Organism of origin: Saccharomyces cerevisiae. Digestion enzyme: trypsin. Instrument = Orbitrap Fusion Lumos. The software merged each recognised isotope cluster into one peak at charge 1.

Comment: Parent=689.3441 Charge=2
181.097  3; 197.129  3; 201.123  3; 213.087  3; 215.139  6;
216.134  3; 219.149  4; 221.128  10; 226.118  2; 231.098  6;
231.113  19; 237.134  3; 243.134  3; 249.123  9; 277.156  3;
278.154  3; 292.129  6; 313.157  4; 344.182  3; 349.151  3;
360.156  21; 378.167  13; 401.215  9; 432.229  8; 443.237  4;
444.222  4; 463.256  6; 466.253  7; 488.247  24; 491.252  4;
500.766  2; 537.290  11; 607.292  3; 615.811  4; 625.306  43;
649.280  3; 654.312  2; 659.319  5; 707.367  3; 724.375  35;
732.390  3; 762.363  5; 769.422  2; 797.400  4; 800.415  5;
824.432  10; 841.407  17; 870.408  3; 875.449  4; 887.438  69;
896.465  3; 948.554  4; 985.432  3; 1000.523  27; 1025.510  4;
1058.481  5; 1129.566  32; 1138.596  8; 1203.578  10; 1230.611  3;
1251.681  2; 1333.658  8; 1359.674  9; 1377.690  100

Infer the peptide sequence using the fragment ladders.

The neutral mass calculated from the precursor m/z 689.3441 and charge 2+ is 1376.674 Da.

The y ladder begins at 19.018 (water plus a proton) and is read from the C-terminus:
y? 401.215: +382.197 = an open gap
y? 488.247: +87.032 = S
y? 625.306: +137.059 = H
y? 724.375: +99.069 = V
y? 887.438: +163.063 = Y
y? 1000.523: +113.085 = L/I
y? 1129.566: +129.043 = E
y? 1230.611: +101.045 = T
Spacing between the final y ion and MH+: 147.07 = F

b ladder (N-terminus first), start = proton (1.007):
b2 249.123: +248.116 = a gap, perhaps F + T
b3 378.167: +129.044 = E
b4 491.252: +113.085 = L/I
b5 654.312: +163.060 = Y
b? 1203.578: +549.266 = an open gap
Taking water and the last b ion from MH+ leaves 156.09 = R

Across the two ladders, b 1203.578 to the complement of y 401.215: 226.10 = a gap, perhaps E + P

That gives FTELYVHS{226.10}R; these steps do not settle the rest. Any L could be I.

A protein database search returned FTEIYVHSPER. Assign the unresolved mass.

PE weighs 226.095, for the gap of 226.10.
Peptide mass: 1376.672 Da (calculated).

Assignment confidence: very strong
Ions assigned: 213.087 [TE-H2O internal] | 215.139 [EI-CO internal] | 221.128 [a2] | 231.098 [TE internal] | 231.113 [b2-H2O] | 237.134 [VH internal] | 243.134 [EI internal] | 249.123 [b2] | 277.156 [IY internal] | 313.157 [y5^2] | 344.182 [TEI internal] | 360.156 [b3-H2O] | 378.167 [b3] | 401.215 [y3] | 444.222 [y7^2] | 463.256 [a4] | 488.247 [y4] | 491.252 [b4] | 500.766 [y8^2] | 607.292 [y5-H2O] | 615.811 [y10^2] | 625.306 [y5] | 654.312 [b5] | 724.375 [y6] | 870.408 [y7-NH3] | 887.438 [y7] | 1000.523 [y8] | 1129.566 [y9] | 1203.578 [b10] | 1230.611 [y10] | 1377.690 [prec]